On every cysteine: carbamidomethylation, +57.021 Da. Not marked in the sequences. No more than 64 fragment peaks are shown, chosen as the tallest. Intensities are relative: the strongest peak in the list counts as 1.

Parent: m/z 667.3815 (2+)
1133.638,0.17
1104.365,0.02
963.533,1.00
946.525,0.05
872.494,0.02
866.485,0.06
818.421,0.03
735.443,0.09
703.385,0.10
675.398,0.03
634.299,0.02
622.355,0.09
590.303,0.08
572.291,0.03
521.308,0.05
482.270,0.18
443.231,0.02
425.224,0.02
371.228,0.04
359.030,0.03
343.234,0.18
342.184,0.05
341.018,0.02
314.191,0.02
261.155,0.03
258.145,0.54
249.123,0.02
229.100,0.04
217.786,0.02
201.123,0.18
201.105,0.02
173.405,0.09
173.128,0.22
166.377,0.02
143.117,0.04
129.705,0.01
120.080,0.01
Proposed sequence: SLGLPMITFLNK
Conf.: 99%
PTMs: none
Monoisotopic mass: 1332.7475 Da
Matched intensity: 87%
Protein's organism: Ferrimicrobium acidiphilum
Precursor neutral mass: 1332.748 Da
Peaks accounted for: 963.533 [y8], 258.145 [b3], 173.128 [a2], 482.270 [y8++], 343.234 [a4], 201.123 [b2], 1133.638 [y10], 703.385 [int(PMITFL)], 622.355 [y5], 735.443 [y6], 590.303 [int(PMITF)], 866.485 [y7], 342.184 [int(LPM)], 521.308 [y4], 229.100 [int(PM)], 371.228 [b4], 261.155 [y2], 443.231 [int(PMIT)], 201.105 [int(PM-CO)], 249.123 [int(TF)], 120.080 [imm F]

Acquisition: The sample was taken from Ferrimicrobium acidiphilum DSM 19497. Recorded for this sample: strain: DSM 19497; material: cells. Proteolysis was carried out with trypsin. Fragmentation was carried out by HCD, with Orbitrap Fusion as the instrument.